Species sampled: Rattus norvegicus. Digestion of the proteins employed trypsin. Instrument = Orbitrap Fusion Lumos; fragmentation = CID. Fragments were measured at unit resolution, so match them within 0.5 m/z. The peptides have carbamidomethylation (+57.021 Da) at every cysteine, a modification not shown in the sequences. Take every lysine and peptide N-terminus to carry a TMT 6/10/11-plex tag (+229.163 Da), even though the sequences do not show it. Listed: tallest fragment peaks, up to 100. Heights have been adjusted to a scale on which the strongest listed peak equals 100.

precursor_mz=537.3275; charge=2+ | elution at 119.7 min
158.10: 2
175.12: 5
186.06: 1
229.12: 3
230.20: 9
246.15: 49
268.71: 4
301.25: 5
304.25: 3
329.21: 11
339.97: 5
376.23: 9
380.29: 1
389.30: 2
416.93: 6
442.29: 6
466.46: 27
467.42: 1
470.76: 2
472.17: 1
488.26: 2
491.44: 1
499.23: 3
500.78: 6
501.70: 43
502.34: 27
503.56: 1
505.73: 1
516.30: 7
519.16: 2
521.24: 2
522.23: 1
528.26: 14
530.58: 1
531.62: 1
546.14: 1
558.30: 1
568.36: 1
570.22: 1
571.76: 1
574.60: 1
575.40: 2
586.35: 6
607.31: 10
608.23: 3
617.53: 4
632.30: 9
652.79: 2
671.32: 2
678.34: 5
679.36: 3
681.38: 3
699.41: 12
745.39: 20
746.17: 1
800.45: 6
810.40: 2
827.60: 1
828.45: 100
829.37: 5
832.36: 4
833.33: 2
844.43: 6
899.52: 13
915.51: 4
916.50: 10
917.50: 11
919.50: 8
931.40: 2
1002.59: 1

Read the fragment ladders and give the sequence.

A neutral mass of 1072.640 Da follows from the precursor at m/z 537.3275 with charge 2+.

From a start of water plus a proton (19.018), the y ions read from the C-terminal end:
y1 175.12: +156.10 = R
y2 246.15: +71.03 = A
y4 488.26: +242.11 = a mass that would fit E + L/I, or N + Q
y6 632.30: +144.04 = a mass that would fit G + S
y7 745.39: +113.09 = L/I
Intact peptide (MH+) less the final y ion: 328.26 = V with the terminal +229.16

Here is the b series, read from the N-terminus and starting from a proton (1.007):
b1 329.21: +328.20 = V with the terminal +229.16
b2 442.29: +113.08 = L/I
b3 499.23: +56.94 = G
b4 586.35: +87.12 = S
b5 699.41: +113.06 = L/I
b6 828.45: +129.04 = E
b7 899.52: +71.07 = A
The last b ion falls 156.12 short of MH+ minus water, which corresponds to R

The matching peptide is VLGSLEAR; 1072.644 Da is its calculated mass. The steps do not tell L from I, so the letters chosen there are not shown by the ladders.

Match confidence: 99%
Peak assignments: 175.12 [y1], 229.12 [y2-NH3], 246.15 [y2], 301.25 [a1], 329.21 [b1], 442.29 [b2], 488.26 [y4], 499.23 [b3], 528.26 [p-H2O^2], 586.35 [b4], 632.30 [y6], 681.38 [b5-H2O], 699.41 [b5], 745.39 [y7], 800.45 [a6], 828.45 [b6], 829.37 [b6 iso1], 899.52 [b7]